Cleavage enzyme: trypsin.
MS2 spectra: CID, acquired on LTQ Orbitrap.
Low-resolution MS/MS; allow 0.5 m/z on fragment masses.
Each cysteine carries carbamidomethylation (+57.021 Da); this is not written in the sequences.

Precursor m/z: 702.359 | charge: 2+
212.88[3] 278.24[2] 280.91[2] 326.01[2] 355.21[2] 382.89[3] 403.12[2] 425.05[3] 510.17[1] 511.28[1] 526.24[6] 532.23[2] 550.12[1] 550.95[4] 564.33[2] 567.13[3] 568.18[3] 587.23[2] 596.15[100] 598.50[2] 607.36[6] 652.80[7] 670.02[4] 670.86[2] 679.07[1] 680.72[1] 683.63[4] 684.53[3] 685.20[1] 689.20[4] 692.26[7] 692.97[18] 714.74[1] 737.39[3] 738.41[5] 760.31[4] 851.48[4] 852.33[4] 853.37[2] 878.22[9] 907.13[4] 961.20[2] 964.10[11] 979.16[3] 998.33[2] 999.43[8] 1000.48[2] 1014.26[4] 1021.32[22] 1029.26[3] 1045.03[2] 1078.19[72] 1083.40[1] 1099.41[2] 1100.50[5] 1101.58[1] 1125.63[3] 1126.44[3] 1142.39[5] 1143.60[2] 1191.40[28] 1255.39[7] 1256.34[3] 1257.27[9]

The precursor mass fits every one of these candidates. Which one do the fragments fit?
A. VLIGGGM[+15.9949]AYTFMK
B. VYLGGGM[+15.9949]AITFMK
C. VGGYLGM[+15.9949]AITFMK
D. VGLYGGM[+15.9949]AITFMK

A, VLIGGGM[+15.9949]AYTFMK.

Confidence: 99%
Fragment assignments:
ion	m/z
y11 2+	596.15
y10	1078.19
y11	1191.40
y9	1021.32
parent-H2O 2+	692.97
y8	964.10
b12	1257.27
b9	878.22
y12 2+	652.80
y4	526.24
y6	760.31
y5	689.20
y7	907.13
b11	1126.44
b2	212.88
b10	979.16
y3	425.05
b10-H2O	961.20
b3	326.01